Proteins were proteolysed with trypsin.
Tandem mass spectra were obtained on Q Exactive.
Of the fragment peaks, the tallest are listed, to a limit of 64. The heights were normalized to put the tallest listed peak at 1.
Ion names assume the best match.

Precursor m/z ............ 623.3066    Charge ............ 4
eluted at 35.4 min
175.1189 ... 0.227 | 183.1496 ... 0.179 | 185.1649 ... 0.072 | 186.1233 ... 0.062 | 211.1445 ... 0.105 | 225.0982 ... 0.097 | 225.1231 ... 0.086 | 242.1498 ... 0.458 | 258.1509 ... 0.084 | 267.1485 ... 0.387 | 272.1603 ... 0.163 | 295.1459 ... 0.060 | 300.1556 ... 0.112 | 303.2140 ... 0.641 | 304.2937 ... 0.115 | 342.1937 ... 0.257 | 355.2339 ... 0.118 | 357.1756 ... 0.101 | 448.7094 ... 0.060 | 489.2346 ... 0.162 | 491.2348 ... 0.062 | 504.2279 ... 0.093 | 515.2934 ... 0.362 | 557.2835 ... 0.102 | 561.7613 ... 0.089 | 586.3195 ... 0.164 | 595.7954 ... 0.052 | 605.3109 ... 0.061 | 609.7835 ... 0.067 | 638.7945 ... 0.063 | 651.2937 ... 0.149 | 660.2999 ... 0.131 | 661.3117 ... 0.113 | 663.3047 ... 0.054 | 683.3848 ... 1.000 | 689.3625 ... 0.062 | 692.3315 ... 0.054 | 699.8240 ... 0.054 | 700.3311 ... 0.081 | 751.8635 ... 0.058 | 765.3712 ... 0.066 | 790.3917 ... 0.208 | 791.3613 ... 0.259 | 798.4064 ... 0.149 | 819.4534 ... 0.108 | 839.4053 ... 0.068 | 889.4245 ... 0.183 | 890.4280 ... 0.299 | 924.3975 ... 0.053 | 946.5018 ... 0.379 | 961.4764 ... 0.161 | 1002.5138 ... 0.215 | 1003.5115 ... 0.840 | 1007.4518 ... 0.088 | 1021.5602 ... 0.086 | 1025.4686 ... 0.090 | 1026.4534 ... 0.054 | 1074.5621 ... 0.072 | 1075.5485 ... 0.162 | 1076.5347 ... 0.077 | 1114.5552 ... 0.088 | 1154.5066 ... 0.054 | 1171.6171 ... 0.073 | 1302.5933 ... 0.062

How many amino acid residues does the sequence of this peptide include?
Residues: 22.

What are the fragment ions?
y(6) 683.3848
y(2) 303.2140
a(2) 267.1485
y(4) 515.2934
y(6)²⁺ 342.1937
y(1) 175.1189
internal-PLYD 489.2346
y(8) 961.4764
y(7) 798.4064
b(12)-H2O²⁺ 651.2937
b(12)²⁺ 660.2999
y(4)²⁺ 258.1509
b(13)-H2O²⁺ isotope 700.3311
y(10) 1171.6171
y(9) 1074.5621
b(11)²⁺ 609.7835
b(14)²⁺ 765.3712
b(2) 295.1459
b(13)-H2O²⁺ 699.8240
internal-PSHHFG 663.3047

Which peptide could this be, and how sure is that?
FFGPSHHFGGFTPLYDPAPDKR, 0.99
Probable second peptide in the scan: IQLVEEELDR, 2+, precursor 622.33. Ions: b(2) 242.1498, b(3) 355.2339, y(5) 661.3117, y(7) 889.4245, y(8) 1002.5138